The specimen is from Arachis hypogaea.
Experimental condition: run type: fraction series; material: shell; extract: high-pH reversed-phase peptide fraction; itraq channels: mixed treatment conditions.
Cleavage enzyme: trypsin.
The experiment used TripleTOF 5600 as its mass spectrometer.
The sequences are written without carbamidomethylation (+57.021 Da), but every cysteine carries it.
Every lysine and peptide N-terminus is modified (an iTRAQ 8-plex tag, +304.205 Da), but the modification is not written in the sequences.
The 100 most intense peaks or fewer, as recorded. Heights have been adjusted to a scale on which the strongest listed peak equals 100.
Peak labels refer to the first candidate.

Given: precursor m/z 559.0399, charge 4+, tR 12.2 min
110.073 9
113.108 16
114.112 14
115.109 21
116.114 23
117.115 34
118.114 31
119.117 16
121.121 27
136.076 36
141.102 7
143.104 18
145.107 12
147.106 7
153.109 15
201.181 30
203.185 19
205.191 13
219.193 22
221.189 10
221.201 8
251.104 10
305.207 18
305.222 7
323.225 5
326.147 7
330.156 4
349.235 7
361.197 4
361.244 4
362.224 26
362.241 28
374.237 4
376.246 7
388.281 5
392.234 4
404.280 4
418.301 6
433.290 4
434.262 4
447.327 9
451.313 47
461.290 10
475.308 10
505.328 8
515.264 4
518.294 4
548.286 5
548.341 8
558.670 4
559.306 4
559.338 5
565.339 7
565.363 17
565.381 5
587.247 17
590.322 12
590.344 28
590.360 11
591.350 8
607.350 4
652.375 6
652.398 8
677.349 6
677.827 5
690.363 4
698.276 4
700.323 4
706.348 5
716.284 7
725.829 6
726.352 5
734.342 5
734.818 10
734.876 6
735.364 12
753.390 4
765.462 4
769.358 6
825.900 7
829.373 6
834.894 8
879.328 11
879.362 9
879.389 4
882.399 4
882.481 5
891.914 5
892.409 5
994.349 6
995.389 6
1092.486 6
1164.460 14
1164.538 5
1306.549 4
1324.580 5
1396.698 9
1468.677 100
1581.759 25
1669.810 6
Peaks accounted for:
mz,ion
451.313,y1 +K
565.363,y2 +N
652.398,y3 +S
765.462,y4 +L
362.241,b1 +G
475.308,b2 +I
590.344,b3 +D
753.390,b4 +Y
548.286,b7^2 +EGR
1468.677,b10 +EED
1581.759,b11 +L
834.894,b12^2 +S
891.914,b13^2 +N
548.341,y2-NH3
374.237,y4-H2O^2
725.829,b10-H2O^2
825.900,b12-H2O^2
447.327,a2
136.076,immonium Y
113.108,reporter ion
114.112,reporter ion
115.109,reporter ion
116.114,reporter ion
117.115,reporter ion
118.114,reporter ion
119.117,reporter ion
121.121,reporter ion
591.350,b3+i
892.409,b13^2+i
Best candidate: GIDYEGREEDLSNK
Confidence: 99%
Modifications: only the fixed ones
Formula: C81[13C]14H153N25[15N]2O34
Monoisotopic mass: 2232.1484 Da
Precursor error: -8.0 ppm
Intensity explained: 49%
Bonds covered: 9 of 13
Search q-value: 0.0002
Source protein: glutathione transferase (Ahy_A03g014722, A0A445DYF0)
Position in protein: 27-40
Organism: Arachis hypogaea
Precursor neutral mass: 2232.130 Da
Residues the ladder does not order: E5-R7, E8-D10